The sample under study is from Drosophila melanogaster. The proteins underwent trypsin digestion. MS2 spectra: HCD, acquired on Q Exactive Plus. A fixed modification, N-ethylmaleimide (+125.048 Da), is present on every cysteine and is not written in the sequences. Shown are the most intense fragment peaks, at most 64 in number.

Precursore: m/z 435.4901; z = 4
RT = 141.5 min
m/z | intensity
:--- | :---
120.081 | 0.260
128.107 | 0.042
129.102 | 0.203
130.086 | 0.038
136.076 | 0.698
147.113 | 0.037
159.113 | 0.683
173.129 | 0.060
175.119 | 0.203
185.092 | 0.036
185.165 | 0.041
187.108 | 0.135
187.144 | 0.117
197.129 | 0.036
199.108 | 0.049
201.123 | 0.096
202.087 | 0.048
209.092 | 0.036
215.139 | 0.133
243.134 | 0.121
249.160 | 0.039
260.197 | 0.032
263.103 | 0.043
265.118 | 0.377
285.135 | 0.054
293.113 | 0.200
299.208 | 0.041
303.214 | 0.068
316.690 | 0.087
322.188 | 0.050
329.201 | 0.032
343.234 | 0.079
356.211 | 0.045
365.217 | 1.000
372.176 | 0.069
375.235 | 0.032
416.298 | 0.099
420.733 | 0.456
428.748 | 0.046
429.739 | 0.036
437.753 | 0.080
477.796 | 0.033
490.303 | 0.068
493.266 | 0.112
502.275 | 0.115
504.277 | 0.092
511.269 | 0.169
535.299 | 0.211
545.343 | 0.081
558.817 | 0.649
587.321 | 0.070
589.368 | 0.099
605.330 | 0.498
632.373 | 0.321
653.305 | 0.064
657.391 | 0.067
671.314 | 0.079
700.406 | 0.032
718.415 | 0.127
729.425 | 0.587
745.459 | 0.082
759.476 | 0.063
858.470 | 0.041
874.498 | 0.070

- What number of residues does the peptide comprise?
  Peptide length = 14 residues.

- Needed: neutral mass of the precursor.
  M = (m/z − 1.00728) × 4 = 1737.931 Da.

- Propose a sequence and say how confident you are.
  KTIFDIYEPSELKR - secure, 99%

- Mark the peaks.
  120.08	immonium F
136.08	immonium Y
175.12	y1
185.09	internal PS
187.14	internal TI-CO
197.13	internal TI-H2O
215.14	internal TI
243.13	internal EL
263.10	internal FD
265.12	internal YE-CO
293.11	internal YE
303.21	y2
316.69	y5++
343.23	b3
356.21	y6-H2O++
365.22	y6++
416.30	y3
420.73	y7-H2O++
429.74	y7++
490.30	b4
511.27	y8++
545.34	y4
587.32	b5-H2O
605.33	b5
632.37	y5
700.41	b6-H2O
718.42	b6
729.43	y6
858.47	y7
Probably co-isolated: SVLEELKEISR (3+, m/z 434.91): b2 187.11, y3 375.24, y4 504.28, y6 745.46, y7 874.50